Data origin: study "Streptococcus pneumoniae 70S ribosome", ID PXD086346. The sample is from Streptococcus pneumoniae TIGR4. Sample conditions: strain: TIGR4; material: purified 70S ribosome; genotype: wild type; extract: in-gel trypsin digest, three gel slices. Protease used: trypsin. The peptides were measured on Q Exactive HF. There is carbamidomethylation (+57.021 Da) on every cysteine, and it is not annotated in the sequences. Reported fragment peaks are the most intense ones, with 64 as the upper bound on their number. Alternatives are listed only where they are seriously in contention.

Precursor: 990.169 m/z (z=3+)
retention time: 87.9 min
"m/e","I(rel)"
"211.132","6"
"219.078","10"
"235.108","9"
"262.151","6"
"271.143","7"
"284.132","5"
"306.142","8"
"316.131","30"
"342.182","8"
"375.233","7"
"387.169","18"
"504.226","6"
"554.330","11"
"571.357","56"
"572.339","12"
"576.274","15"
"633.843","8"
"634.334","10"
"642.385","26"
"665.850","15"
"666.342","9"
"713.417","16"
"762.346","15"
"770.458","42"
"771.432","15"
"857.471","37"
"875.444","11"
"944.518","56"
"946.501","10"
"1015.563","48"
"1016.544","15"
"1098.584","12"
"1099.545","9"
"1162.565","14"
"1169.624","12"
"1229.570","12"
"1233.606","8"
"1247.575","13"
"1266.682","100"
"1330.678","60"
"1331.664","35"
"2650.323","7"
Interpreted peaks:
ion	m/z
y2	262.15
y3	375.23
y5	571.36
y6	642.39
y7	713.42
y8	770.46
y9	857.47
y10	944.52
y11	1015.56
y13	1233.61
y14	1330.68
y14(2+)	665.85
b2	235.11
b3	306.14
b6	576.27
b7	762.35
b8	875.44
y5-NH3	554.33
y12-CH4SO	1098.58
y13-CH4SO	1169.62
y14-CH4SO	1266.68
y14-CH4SO(2+)	633.84
b12-H2O	1247.58
int(AM(ox))	219.08
int(PAM(ox))	316.13
int(PAM(ox)A)	387.17
Candidate sequences:
1. YAAAQAWLTDSSLFIPAM(ox)ASSGAAPVLSR 99%
PTMs: oxidation on M18
Formula: C133H206N34O41S
Explained intensity: 78%
Bonds covered: 16 of 28
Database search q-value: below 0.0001
Taxon: Streptococcus pneumoniae
Precursor neutral mass: 2967.485 Da